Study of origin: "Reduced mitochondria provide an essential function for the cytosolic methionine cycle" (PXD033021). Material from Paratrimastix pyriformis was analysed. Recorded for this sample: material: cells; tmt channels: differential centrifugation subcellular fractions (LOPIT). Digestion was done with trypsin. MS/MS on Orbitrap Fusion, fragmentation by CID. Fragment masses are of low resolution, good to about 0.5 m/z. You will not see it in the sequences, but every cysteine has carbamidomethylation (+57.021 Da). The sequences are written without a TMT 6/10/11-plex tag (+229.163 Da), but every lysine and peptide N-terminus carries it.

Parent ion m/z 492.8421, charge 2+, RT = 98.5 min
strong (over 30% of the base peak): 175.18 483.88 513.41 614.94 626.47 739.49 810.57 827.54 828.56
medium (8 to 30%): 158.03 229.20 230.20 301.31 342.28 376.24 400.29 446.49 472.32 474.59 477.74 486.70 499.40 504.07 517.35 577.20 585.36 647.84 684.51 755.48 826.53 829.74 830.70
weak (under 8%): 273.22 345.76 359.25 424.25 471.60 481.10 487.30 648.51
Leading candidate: AVLLLAR
Confidence: 0.99
Theoretical neutral mass: 983.6694 Da; Error: +0.2 ppm; Share of listed intensity explained: 55%; Backbone bonds with an ion: 6 of 6
Fragment annotation: 158.03 = y1-NH3, 175.18 = y1, 229.20 = y2-NH3, 273.22 = a1, 301.31 = b1, 359.25 = y3, 400.29 = b2, 472.32 = y4, 483.88 = precursor-H2O 2+, 513.41 = b3, 585.36 = y5, 626.47 = b4, 684.51 = y6, 739.49 = b5, 810.57 = b6